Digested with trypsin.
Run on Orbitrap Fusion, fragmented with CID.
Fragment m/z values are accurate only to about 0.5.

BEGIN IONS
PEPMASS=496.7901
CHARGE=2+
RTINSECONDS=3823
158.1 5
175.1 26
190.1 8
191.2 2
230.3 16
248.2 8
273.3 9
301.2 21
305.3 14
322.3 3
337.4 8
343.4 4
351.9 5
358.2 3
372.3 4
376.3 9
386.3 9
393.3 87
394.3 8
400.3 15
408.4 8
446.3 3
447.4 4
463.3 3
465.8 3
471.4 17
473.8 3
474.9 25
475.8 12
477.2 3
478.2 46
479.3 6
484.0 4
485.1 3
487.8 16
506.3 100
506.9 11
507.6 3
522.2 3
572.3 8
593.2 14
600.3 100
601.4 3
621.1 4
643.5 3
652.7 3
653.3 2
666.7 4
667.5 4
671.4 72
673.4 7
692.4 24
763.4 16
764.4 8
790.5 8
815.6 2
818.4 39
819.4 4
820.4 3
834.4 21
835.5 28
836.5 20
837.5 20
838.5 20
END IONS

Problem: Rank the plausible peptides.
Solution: [TMT6plex]-AVAEAFR
Reliability: firm
Other possibilities: none close

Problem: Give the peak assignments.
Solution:
600.3  b4+
393.3  y3+
671.4  b5+
818.4  b6+
175.1  y1+
692.4  y6+
301.2  b1+
471.4  b3+
487.8  prec-H2O++
400.3  b2+
593.2  y5+
305.3  y2-NH3+
376.3  y3-NH3+
273.3  a1+
572.3  a4+
394.3  y3+ M+1
790.5  a6+
158.1  y1-NH3+
372.3  a2+
819.4  b6+ M+1
601.4  b4+ M+1
322.3  y2+
522.2  y4+
653.3  b5-H2O+

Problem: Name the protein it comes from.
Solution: AP-2 complex subunit mu (PAPYR_3855, A0ABQ8ULR8), residues 27 to 33.

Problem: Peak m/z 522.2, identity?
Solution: m/z 522.2, ion y4+, the last 4 residues (EAFR), charge 1+.

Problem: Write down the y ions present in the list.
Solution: y1, y2, y3, y4, y5 and y6.